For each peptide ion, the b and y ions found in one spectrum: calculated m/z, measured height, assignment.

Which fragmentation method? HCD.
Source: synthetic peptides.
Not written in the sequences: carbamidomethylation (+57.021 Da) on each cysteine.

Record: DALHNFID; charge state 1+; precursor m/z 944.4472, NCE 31
  187.071 | 5 b2
  437.214 | 88 b4
  551.257 | 100 b5
  645.299 | 38 y5
  698.326 | 92 b6
  758.383 | 5 y6
  811.410 | 32 b7

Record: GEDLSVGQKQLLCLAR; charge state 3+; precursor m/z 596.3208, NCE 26
  175.119 | 3 y1
  187.071 | 25 b2
  246.156 | 3 y2
  260.139 | 2 y4²⁺
  302.098 | 35 b3
  316.681 | 4 y5²⁺
  359.240 | 5 y3
  415.182 | 6 b4
  501.300 | 6 y8²⁺
  502.214 | 4 b5
  519.271 | 29 y4
  521.762 | 3 b10²⁺
  565.329 | 3 y9²⁺
  578.304 | 5 b11²⁺
  593.840 | 52 y10²⁺
  601.283 | 3 b6
  632.355 | 29 y5
  643.374 | 35 y11²⁺
  686.890 | 100 y12²⁺
  743.432 | 30 y13²⁺
  745.439 | 14 y6
  800.946 | 91 y14²⁺
  873.497 | 11 y7
  914.458 | 1 b9
  1001.592 | 4 y8
  1042.516 | 4 b10
  1155.600 | 3 b11
  1186.672 | 1 y10

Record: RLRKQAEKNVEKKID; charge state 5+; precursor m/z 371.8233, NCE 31
  134.045 | 65 y1
  213.650 | 14 b3²⁺
  247.129 | 17 y2
  251.833 | 10 b6³⁺
  252.163 | 17 y4²⁺
  277.698 | 44 b4²⁺
  337.545 | 21 b8³⁺
  341.727 | 29 b5²⁺
  366.219 | 16 y6²⁺
  375.224 | 57 y3
  375.560 | 90 b9³⁺
  377.246 | 19 b6²⁺
  408.583 | 28 b10³⁺
  423.240 | 16 y7²⁺
  441.767 | 62 b7²⁺
  451.597 | 13 b11³⁺
  487.287 | 17 y8²⁺
  494.295 | 32 b12³⁺
  503.319 | 51 y4
  505.815 | 100 b8²⁺
  536.993 | 13 b13³⁺
  562.836 | 65 b9²⁺
  632.361 | 16 y5
  676.891 | 33 b11²⁺
  740.939 | 18 b12²⁺

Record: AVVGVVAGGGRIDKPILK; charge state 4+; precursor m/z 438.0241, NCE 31
  147.113 | 13 y1
  171.113 | 38 b2
  260.197 | 15 y2
  270.181 | 5 b3
  327.203 | 13 b4
  373.281 | 1 y3
  385.240 | 1 y11³⁺
  408.919 | 2 y12³⁺
  426.271 | 6 b5
  441.942 | 2 y13³⁺
  470.334 | 8 y4
  518.817 | 2 b12²⁺
  548.846 | 8 y10²⁺
  577.356 | 62 y11²⁺
  598.429 | 9 y5
  612.875 | 100 y12²⁺
  653.398 | 5 b8
  662.409 | 62 y13²⁺
  711.943 | 6 y14²⁺
  713.456 | 1 y6
  740.454 | 31 y15²⁺

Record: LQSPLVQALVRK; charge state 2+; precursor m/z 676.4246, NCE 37
  147.113 | 9 y1
  242.150 | 64 b2
  303.214 | 9 y2
  329.182 | 22 b3
  402.282 | 6 y3
  407.269 | 3 y7²⁺
  426.235 | 2 b4
  463.811 | 4 y8²⁺
  512.337 | 25 y9²⁺
  515.366 | 13 y4
  555.853 | 11 y10²⁺
  586.404 | 34 y5
  714.462 | 68 y6
  813.531 | 53 y7
  926.615 | 20 y8
  1023.667 | 91 y9
  1110.699 | 100 y10
  1238.758 | 2 y11

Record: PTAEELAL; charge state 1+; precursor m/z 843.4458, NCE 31
  199.108 | 23 b2
  270.145 | 34 b3
  399.187 | 74 b4
  528.230 | 100 b5
  641.314 | 62 b6
  712.351 | 12 b7

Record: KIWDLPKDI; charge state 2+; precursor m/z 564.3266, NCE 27
  132.102 | 12 y1
  242.186 | 21 b2
  247.129 | 32 y2
  375.224 | 14 y3
  428.266 | 12 b3
  441.266 | 4 b7²⁺
  443.737 | 4 y7²⁺
  472.277 | 85 y4
  498.779 | 96 b8²⁺
  500.279 | 3 y8²⁺
  543.293 | 29 b4
  585.361 | 36 y5
  656.377 | 51 b5
  700.388 | 19 y6
  753.429 | 10 b6
  881.524 | 18 b7
  886.467 | 100 y7
  996.551 | 5 b8
  999.551 | 40 y8